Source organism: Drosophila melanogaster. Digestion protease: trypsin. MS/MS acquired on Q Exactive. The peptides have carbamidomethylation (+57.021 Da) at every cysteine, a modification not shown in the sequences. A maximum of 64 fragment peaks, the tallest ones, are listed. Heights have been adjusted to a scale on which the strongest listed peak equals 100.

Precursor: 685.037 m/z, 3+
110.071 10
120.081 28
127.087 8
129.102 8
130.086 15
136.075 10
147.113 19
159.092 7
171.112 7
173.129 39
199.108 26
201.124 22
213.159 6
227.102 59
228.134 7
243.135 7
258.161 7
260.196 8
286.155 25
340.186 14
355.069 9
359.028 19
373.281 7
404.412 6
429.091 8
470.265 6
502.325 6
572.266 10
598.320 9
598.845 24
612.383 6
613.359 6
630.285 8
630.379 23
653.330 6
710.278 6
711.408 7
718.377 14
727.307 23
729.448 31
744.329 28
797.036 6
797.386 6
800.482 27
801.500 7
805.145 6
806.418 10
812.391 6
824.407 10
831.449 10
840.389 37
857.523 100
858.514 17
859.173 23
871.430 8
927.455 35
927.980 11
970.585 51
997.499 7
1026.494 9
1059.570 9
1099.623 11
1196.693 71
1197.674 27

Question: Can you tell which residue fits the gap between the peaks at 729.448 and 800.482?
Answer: For a gap of 71.034, the match is alanine (A), with residue mass 71.037.

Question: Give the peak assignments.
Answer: 129.102 = y(1)-18, 130.086 = y(1)-17, 147.113 = y(1), 159.092 = imm(W), 171.112 = int(LG), 199.108 = int(PE-28), 227.102 = int(PE), 228.134 = int(NL), 243.135 = int(EL), 258.161 = a(2), 260.196 = y(2), 286.155 = b(2), 340.186 = int(LPE), 373.281 = y(3), 502.325 = y(4), 598.845 = y(11)^2, 613.359 = y(5)-17, 630.285 = b(5), 630.379 = y(5), 727.307 = b(6)-17, 729.448 = y(6), 744.329 = b(6), 800.482 = y(7), 840.389 = b(7)-17, 857.523 = y(8), 970.585 = y(9), 1099.623 = y(10), 1196.693 = y(11)

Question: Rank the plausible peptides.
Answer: VWTENNLPELGAVQELLK
ID confidence: 99%

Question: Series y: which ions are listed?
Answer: y1, y2, y3, y4, y5, y6, y7, y8, y9, y10 and y11.

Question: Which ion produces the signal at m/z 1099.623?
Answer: Assignment for m/z 1099.623: y(10), i.e. the last 10 residues (ELGAVQELLK), charge 1+.

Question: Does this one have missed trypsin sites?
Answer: Zero.